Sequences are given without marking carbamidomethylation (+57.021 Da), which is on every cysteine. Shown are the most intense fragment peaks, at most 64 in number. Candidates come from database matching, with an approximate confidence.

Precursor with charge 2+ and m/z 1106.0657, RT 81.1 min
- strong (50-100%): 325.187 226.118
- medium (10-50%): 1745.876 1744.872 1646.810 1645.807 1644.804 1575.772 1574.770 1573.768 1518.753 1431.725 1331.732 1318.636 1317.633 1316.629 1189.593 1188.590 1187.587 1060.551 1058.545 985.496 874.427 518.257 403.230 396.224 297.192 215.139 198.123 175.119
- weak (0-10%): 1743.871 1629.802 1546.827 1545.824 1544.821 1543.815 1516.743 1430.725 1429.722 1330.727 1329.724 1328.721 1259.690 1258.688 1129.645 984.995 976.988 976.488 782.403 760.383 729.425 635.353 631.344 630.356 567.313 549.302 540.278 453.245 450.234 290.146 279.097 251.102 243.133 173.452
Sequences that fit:
#1 EIPQVAGSLEEALNELDLDR | probable, 90%
Molecular formula: C94H155N25O36 | Calculated monoisotopic mass: 2210.1067 Da | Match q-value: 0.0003 | Observed mass: 2210.117 Da | Residues whose order the peaks leave open: E1-I2, P3-Q4, A12-L13
Ions assigned:
ion	m/z
y1	175.119
a2	215.139
b2	243.133
y2	290.146
int. PQV	325.187
int. PQVA	396.224
y3	403.230
b4-H2O	450.234
int. PQVAG	453.245
y4	518.257
int. PQVAGS	540.278
b5-H2O	549.302
b5	567.313
y5	631.344
y6	760.383
b8	782.403
y7	874.427
y18-NH3++	976.488
y18-NH3++ 13C	976.988
y18++	984.995
y18++ 13C	985.496
y9	1058.545
y10	1187.587
y10 13C	1188.590
y10 13C2	1189.593
y11	1316.629
y11 13C	1317.633
y11 13C2	1318.636
y12	1429.722
y12 13C	1430.725
y12 13C2	1431.725
y13	1516.743
y14	1573.768
y14 13C	1574.770
y14 13C2	1575.772
y15	1644.804
y15 13C	1645.807
y15 13C2	1646.810
y16	1743.871
y16 13C	1744.872
y16 13C2	1745.876

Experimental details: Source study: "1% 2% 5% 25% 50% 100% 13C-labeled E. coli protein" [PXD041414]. Source species: Escherichia coli. Experimental condition: material: cells; medium: M9 minimal medium with glucose; extract: TCA-acetone protein extract, FASP tryptic digest; treatment: 13C-glucose labelling; dose: 5% 13C atom abundance. Enzyme: trypsin. Precursors were fragmented using HCD; instrument: Orbitrap Fusion.